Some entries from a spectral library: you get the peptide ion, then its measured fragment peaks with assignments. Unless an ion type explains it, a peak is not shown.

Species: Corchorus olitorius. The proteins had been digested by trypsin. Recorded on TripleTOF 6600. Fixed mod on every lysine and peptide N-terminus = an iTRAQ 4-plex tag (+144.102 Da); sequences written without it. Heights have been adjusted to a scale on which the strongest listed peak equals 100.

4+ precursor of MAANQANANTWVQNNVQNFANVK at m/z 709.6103
120.079,35 (immonium F); 228.131,22 (int VQ); 229.092,34 (int NN); 243.104,22 (int NQ); 248.150,17 (a1); 262.113,34 (int NF); 276.146,17 (b1); 291.209,100 (y1); 347.188,47 (b2); 390.285,48 (y2);
418.218,51 (b3); 504.321,56 (y3); 532.266,64 (b4); 575.354,79 (y4); 660.323,56 (b5); 661.315,35 (b5+i); 722.438,30 (y5); 731.348,30 (b6); 836.466,69 (y6); 845.428,34 (b7)
Est. probability: 99%